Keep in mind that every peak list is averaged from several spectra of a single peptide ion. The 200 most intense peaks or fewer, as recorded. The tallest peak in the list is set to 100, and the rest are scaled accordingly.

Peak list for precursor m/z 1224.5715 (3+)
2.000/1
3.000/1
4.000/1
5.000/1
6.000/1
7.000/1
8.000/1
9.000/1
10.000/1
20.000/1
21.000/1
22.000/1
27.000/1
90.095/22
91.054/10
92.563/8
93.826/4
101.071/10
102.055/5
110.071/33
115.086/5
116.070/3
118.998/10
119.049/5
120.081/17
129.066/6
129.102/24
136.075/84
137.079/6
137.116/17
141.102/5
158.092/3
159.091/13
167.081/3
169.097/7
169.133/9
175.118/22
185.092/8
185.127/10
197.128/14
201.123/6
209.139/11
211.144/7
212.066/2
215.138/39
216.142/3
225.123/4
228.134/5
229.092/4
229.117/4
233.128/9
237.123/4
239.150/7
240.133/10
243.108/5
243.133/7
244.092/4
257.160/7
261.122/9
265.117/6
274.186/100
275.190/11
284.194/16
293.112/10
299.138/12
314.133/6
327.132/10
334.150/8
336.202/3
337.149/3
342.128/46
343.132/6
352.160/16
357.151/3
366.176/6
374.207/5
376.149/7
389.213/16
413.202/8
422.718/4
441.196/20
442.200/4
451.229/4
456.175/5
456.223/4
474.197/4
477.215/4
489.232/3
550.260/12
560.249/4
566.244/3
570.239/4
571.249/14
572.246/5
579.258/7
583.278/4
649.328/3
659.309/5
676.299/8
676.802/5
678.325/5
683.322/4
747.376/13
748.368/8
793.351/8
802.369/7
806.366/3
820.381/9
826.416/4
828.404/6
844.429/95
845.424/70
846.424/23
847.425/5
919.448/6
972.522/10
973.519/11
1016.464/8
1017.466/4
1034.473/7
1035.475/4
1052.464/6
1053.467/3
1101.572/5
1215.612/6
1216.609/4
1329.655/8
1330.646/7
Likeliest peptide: EIPDEVHVDPYLCTYYYEINN(+0.98)QKPPFNDVR (prob. 80%)
Annotation:
ion	m/z
imm Q	101.071
a1	102.055
imm H	110.071
imm F	120.081
imm Y	136.075
imm Y iso1	137.079
y1-NH3	158.092
y1	175.118
internal EV-CO	201.123
internal IP	211.144
a2	215.138
a2 iso1	216.142
b2-H2O	225.123
internal IN	228.134
internal EV	229.117
internal PY-CO	233.128
internal TY-CO	237.123
b2	243.133
internal N(+0.98)Q	244.092
y2-NH3	257.160
internal PY	261.122
internal TY	265.117
y2	274.186
y2 iso1	275.190
internal YE	293.112
internal YY-CO	299.138
internal YY	327.132
internal VHV	336.202
internal PDE	342.128
internal PDE iso1	343.132
internal HVD	352.160
internal EVH	366.176
internal PYL	374.207
internal DPY	376.149
y3	389.213
y7 2+	422.718
internal PDEV	441.196
internal PDEV iso1	442.200
internal VHVD	451.229
internal YYE	456.175
internal PPFN	456.223
internal PFND	474.197
internal PYLC	477.215
internal DPYL	489.232
b5-H2O	566.244
internal PPFND	571.249
internal PPFND iso1	572.246
b6	683.322
y6	747.376
y6 iso1	748.368
b7-H2O	802.369
b14 2+	806.366
b7	820.381
y7-H2O	826.416
y7	844.429
y7 iso1	845.424
y7 iso2	846.424
y7 iso3	847.425
b8	919.448
y8	972.522
y8 iso1	973.519
b9-H2O	1016.464
b9-H2O iso1	1017.466
b9	1034.473
b9 iso1	1035.475
y10	1215.612
y10 iso1	1216.609
y11	1329.655
y11 iso1	1330.646

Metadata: Material from Escherichia coli was analysed. Method used for fragmentation: HCD.